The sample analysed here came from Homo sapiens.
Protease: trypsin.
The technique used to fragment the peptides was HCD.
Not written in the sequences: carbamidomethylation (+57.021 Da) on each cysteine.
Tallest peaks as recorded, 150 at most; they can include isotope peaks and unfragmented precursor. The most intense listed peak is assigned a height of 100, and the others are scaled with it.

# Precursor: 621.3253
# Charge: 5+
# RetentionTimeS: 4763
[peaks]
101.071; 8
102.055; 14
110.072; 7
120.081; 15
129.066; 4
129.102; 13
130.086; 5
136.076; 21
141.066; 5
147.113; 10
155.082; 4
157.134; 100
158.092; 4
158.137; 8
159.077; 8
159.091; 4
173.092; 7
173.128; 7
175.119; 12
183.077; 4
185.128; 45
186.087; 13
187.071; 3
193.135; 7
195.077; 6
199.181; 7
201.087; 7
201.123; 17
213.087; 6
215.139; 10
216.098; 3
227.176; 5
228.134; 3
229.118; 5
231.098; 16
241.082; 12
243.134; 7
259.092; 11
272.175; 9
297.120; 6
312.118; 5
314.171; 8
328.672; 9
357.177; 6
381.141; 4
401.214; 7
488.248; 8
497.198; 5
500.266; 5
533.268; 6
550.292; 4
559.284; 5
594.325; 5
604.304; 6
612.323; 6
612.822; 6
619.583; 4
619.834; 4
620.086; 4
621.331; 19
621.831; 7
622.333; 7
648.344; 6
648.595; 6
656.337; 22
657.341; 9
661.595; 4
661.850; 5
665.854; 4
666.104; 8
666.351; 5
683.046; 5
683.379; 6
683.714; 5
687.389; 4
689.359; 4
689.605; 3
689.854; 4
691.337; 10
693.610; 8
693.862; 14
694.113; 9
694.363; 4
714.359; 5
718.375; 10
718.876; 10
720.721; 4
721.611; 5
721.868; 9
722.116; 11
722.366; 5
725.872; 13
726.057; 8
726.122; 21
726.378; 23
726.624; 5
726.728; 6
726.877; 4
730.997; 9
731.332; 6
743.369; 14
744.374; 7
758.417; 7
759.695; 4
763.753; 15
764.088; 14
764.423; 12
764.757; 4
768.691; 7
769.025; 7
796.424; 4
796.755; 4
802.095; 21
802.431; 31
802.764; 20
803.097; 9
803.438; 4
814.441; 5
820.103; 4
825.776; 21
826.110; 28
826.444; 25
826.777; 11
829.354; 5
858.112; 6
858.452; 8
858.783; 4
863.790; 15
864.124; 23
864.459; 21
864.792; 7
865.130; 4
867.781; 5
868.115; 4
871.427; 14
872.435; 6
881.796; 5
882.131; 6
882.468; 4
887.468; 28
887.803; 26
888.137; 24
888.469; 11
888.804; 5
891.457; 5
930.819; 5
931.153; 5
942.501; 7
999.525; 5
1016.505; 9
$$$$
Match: ALEEANADLEVKIRDWHLKQSPASPER, high
Molecular formula: C135H216N40O44
Theoretical neutral mass: 3101.5894 Da
Bonds covered: 18 of 26
Protein: Keratin, type I cytoskeletal 13 (KRT13, P13646)
Protein positions: 124-150
Organism: Homo sapiens
Marked peaks: 157.13 -> a2+, 185.13 -> b2+, 802.43 -> y20+++ iso1, 826.11 -> y21+++ iso1, 887.47 -> y23+++, 887.80 -> y23+++ iso1, 826.44 -> y21+++ iso2, 888.14 -> y23+++ iso2, 864.12 -> y22+++ iso1, 656.34 -> y6+, 864.46 -> y22+++ iso2, 825.78 -> y21+++, 802.10 -> y20+++, 802.76 -> y20+++ iso2, 201.12 -> DL-CO internal, 231.10 -> EE-CO internal, 763.75 -> y19+++, 863.79 -> y22+++, 102.06 -> immonium E, 743.37 -> y7+, 764.09 -> y19+++ iso1, 871.43 -> y8+, 186.09 -> AN internal, 175.12 -> y1+, 764.42 -> y19+++ iso2, 241.08 -> EE-H2O internal, 259.09 -> EE internal, 888.47 -> y23+++ iso3, 826.78 -> y21+++ iso3, 718.38 -> y12++, 215.14 -> LE-CO internal, 718.88 -> y12++ iso1, 328.67 -> y6++, 657.34 -> y6+ iso1, 803.10 -> y20+++ iso3, 488.25 -> y4+, 314.17 -> b3+, 101.07 -> immonium Q, 726.06 -> y18+++, 158.14 -> a2+ iso1, 159.08 -> AS internal, 401.21 -> y3+, 173.09 -> EA-CO internal, 110.07 -> immonium H, 243.13 -> LE internal, 864.79 -> y22+++ iso3, 201.09 -> EA internal, 744.37 -> y7+ iso1, 683.38 -> y17+++ iso1, 872.44 -> y8+ iso1, 559.28 -> y5+, 683.05 -> y17+++, 683.71 -> y17+++ iso2, 999.53 -> y9+, 229.12 -> DL internal, 141.07 -> AS-H2O internal, 500.27 -> y9++, 159.09 -> immonium W, 183.08 -> EA-H2O internal, 764.76 -> y19+++ iso3, 158.09 -> y1-NH3+, 216.10 -> QS internal, 187.07 -> AD internal